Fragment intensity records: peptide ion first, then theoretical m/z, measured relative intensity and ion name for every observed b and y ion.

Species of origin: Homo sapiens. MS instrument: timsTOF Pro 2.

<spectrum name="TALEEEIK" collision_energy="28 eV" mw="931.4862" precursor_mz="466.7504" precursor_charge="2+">
<mz_values>415.219 518.282 647.325 760.409 831.446</mz_values>
<intensity_values>100 64 72 87 85</intensity_values>
<ann>"b4" "y4" "y5" "y6" "y7"</ann>
</spectrum>

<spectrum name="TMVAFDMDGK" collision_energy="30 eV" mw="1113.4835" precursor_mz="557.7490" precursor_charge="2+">
<mz_values>233.095 319.161 332.164 403.201 450.202 565.229 665.296 712.297 783.334 882.403 1013.443</mz_values>
<intensity_values>51 34 61 22 71 100 13 69 81 58 29</intensity_values>
<ann>"b2" "y3" "b3" "b4" "y4" "y5" "b6" "y6" "y7" "y8" "y9"</ann>
</spectrum>

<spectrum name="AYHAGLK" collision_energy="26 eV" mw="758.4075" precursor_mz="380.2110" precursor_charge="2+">
<mz_values>235.108 372.167 388.255 500.225 525.314 613.309</mz_values>
<intensity_values>53 58 61 11 100 48</intensity_values>
<ann>"b2" "b3" "y4" "b5" "y5" "b6"</ann>
</spectrum>

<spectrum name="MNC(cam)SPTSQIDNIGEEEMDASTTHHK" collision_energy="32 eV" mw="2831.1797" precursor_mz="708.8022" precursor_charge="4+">
<mz_values>246.091 284.172 391.201 406.121 421.231 493.153 514.235 522.278 590.206 623.326 643.278 691.254 707.799 710.358 736.310 778.286 781.395 792.852 849.873 896.422 906.344 907.386 963.929 1019.428 1027.463 1027.958 1156.505 1214.040 1285.548</mz_values>
<intensity_values>40 10 50 40 84 28 47 32 20 71 25 71 51 53 100 28 22 62 42 25 31 90 40 37 42 20 38 23 10</intensity_values>
<ann>"b2" "y2" "y7²⁺" "b3" "y3" "b4" "y9²⁺" "y4" "b5" "y5" "y11²⁺" "b6" "y12²⁺" "y6" "y13²⁺" "b7" "y7" "y14²⁺" "y15²⁺" "y8" "b8" "y16²⁺" "y17²⁺" "b9" "y9" "y18²⁺" "y10" "y22²⁺" "y11"</ann>
</spectrum>